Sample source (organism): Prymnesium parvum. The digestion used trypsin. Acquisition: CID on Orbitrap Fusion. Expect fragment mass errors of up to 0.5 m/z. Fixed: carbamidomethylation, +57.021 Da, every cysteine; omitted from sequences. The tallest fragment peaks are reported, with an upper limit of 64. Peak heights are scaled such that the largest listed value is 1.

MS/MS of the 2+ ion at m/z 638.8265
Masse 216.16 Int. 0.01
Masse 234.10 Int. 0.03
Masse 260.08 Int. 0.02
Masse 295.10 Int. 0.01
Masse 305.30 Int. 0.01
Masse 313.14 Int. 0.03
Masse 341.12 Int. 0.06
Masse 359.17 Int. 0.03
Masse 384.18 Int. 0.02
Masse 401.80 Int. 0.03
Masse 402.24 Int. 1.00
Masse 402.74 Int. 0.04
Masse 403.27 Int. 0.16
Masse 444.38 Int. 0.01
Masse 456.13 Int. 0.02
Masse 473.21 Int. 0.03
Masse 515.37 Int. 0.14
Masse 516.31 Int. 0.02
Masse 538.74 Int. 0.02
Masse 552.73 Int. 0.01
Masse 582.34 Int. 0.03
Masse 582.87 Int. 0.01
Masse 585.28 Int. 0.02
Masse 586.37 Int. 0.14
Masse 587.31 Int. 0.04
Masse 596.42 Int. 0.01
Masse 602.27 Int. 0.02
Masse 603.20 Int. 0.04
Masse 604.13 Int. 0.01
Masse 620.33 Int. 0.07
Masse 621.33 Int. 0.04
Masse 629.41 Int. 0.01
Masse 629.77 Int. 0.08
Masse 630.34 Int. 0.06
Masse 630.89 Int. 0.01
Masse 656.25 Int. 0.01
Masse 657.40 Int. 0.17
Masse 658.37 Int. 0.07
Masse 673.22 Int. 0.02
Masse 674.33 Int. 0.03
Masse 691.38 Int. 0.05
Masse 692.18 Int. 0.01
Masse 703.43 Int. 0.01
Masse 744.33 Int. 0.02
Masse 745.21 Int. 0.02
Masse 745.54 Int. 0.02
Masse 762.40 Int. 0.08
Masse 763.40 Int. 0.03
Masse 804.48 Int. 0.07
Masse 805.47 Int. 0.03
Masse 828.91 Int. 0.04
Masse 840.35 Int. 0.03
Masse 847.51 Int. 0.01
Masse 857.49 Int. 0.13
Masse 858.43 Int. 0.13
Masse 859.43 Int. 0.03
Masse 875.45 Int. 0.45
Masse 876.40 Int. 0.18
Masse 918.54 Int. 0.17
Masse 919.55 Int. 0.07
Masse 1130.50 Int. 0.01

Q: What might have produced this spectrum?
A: GDSVNFAAIPASK - 0.99

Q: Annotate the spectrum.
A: 234.10 -> y2, 341.12 -> b4-18, 359.17 -> b4, 384.18 -> y4-18, 402.24 -> y4, 402.74 -> y8^2, 473.21 -> b5, 515.37 -> y5, 516.31 -> y5 iso1, 586.37 -> y6, 587.31 -> y6 iso1, 602.27 -> b6-18, 603.20 -> b6-17, 604.13 -> b6-17 iso1, 620.33 -> b6, 629.77 -> parent-18^2, 657.40 -> y7, 658.37 -> y7 iso1, 674.33 -> b7-17, 691.38 -> b7, 692.18 -> b7 iso1, 762.40 -> b8, 763.40 -> b8 iso1, 804.48 -> y8, 805.47 -> y8 iso1, 857.49 -> b9-18, 875.45 -> b9, 876.40 -> b9 iso1, 918.54 -> y9, 919.55 -> y9 iso1

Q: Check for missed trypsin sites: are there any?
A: Count: 0.

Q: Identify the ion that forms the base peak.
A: Ion: y4. m/z: 402.24. Corresponds to the last 4 residues (PASK), charge 1+.

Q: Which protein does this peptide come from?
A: PsbP C-terminal domain-containing protein (AB1Y20_006732, A0AB34IZ79), residues 142 to 154.